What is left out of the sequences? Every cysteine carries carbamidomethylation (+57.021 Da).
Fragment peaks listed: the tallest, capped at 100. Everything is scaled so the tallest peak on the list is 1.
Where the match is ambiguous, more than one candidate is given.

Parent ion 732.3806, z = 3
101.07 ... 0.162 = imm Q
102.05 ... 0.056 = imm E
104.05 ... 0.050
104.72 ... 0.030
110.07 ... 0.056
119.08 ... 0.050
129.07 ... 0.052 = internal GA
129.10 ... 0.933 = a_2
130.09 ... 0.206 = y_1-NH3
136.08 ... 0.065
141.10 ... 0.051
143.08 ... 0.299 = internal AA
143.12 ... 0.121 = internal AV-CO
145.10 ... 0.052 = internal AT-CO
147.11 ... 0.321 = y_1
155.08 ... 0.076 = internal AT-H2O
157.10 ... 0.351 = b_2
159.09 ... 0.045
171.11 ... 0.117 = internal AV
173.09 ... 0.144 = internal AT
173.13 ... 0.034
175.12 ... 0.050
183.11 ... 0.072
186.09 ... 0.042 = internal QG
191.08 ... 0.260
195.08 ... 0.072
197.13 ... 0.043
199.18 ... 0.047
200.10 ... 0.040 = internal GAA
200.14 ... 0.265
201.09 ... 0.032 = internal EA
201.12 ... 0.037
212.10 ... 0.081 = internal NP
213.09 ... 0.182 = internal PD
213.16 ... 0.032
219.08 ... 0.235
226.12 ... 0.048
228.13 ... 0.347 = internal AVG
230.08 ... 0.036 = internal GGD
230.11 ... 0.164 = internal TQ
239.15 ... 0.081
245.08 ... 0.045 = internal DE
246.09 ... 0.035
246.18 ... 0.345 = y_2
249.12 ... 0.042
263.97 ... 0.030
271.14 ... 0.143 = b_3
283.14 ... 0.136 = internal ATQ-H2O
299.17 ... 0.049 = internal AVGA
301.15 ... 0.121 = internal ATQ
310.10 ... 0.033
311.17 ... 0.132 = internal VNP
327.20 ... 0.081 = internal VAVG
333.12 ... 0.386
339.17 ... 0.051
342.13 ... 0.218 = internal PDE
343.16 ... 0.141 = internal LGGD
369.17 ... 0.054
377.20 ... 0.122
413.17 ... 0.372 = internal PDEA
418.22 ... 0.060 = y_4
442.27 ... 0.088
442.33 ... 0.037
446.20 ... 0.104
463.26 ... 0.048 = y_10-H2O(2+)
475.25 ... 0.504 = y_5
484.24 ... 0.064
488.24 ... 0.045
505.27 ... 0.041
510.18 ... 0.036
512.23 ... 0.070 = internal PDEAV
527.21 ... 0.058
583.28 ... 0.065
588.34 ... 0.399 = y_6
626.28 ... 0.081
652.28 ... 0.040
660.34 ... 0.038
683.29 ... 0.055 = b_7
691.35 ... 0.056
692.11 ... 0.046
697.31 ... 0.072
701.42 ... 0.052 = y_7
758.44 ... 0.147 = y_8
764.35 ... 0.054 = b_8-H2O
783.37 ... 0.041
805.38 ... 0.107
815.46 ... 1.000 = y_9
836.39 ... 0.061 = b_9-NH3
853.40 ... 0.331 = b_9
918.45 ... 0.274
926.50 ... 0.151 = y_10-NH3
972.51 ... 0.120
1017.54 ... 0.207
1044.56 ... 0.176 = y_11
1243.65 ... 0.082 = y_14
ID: GVNPDEAVAVGAATQGGILGGDVK
P(correct): 99%
PTMs: none
Monoisotopic mass: 2194.1230 Da
Error: -1.4 ppm
Intensity explained: 69%
Bond coverage: 14 of 23
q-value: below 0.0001
Protein: Chaperone protein DnaK (dnaK, A0AA87TFF2)
Residues: 357-380
Observed mass: 2194.120 Da
Residues the ladder does not order: G1-V2, P4-A7, V8-A9, G11-A13, T14-Q15, G21-D22

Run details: Digestion: trypsin. Spectrometer: Q Exactive.